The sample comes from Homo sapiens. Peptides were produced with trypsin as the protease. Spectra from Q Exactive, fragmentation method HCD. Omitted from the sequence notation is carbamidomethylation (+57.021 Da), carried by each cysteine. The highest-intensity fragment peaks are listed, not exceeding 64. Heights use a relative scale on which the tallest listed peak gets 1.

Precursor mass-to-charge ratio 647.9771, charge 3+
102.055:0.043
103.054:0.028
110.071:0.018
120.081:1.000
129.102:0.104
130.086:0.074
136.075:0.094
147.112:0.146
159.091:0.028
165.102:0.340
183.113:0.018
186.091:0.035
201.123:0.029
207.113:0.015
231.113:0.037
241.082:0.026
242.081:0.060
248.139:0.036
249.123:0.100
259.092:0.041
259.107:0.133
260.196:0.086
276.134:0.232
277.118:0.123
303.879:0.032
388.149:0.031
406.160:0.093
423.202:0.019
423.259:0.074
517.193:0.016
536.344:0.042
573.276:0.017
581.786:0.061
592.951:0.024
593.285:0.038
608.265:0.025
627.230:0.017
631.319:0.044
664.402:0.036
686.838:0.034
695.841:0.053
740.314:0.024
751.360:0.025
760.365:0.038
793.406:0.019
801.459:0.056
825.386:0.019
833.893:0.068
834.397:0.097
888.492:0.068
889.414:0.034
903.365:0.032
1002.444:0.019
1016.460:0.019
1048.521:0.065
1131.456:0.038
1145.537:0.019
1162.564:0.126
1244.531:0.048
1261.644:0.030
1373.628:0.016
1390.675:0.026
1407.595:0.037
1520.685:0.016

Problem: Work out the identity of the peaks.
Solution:
- y1, 147.112
- y2, 260.196
- y3, 423.259
- y4, 536.344
- y5, 664.402
- y6, 801.459
- y7, 888.492
- y8, 1048.521
- y9, 1162.564
- y9++, 581.786
- y10, 1261.644
- y10++, 631.319
- y11, 1390.675
- y11++, 695.841
- y12++, 760.365
- y13++, 833.893
- b2, 276.134
- b3, 423.202
- y1-H2O, 129.102
- y1-NH3, 130.086
- y9-NH3, 1145.537
- y9-NH3++, 573.276
- y11-H2O++, 686.838
- y12-H2O++, 751.360
- y13-NH3++, 825.386
- b2-NH3, 259.107
- a2, 248.139
- int EE-H2O, 241.082
- int FE-CO, 249.123
- int EE, 259.092
- int FE, 277.118
- int FEE-H2O, 388.149
- int FEE, 406.160
- immonium E, 102.055
- immonium H, 110.071
- immonium F, 120.081
- immonium Y, 136.075
- y13++ 13C, 834.397

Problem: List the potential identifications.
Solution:
1. FQFEEVNCSHQLYIK (99%)

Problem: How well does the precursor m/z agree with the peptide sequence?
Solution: Compared with the calculated m/z (647.9770), the error amounts to +0.2 ppm.

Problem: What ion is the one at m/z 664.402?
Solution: m/z 664.402: y5, the last 5 residues (QLYIK), charge 1+.

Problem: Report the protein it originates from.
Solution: Isoform 6 of Titin (TTN, Q8WZ42-6), residues 4205 to 4219.